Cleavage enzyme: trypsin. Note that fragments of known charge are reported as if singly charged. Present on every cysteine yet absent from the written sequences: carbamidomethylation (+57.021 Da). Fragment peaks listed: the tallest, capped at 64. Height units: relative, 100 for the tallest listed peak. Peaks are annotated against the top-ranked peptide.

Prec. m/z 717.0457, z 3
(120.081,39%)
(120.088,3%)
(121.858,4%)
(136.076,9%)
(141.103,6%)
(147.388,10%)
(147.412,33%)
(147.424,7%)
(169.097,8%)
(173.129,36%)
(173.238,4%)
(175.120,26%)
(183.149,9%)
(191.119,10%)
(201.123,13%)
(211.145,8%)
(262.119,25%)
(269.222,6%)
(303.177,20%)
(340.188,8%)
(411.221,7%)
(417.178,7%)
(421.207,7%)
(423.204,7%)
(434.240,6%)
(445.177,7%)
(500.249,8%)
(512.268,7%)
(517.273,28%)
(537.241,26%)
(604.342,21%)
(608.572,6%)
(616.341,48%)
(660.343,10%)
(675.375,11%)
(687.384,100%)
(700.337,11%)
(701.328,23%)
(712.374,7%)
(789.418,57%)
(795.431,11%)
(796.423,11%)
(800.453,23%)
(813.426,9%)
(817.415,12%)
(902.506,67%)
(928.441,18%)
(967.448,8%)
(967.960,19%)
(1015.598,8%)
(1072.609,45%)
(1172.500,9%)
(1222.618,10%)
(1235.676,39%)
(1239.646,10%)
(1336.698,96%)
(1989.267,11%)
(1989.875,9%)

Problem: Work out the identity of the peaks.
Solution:
a_2	141.103
b_2	169.097
y_1	175.120
PIE internal	340.188
b_4	411.221
y_4-NH3	500.249
b_5	512.268
y_4	517.273
PPNNN internal	537.241
y_5	616.341
y_12-NH3++	660.343
y_6	687.384
b_7	712.374
b_8-H2O	795.431
y_7	800.453
b_8	813.426
y_11-NH3	1222.618
y_11	1239.646
y_12	1336.698

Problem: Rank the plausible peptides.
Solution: APIETSLTPPNNNLAVNLDR - 99%

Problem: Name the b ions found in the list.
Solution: b2, b4, b5, b7 and b8.

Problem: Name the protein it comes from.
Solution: Glycerol-3-phosphate acyltransferase 1, mitochondrial-like isoform X1 (LOC113494729, A0A7E5VKW4, Trichoplusia ni), residues 470 to 489 (not unique: other genes encoding it, 1).

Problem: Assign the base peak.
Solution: The identity of the m/z 687.384 peak is y_6: the last 6 residues (AVNLDR), charge 1+.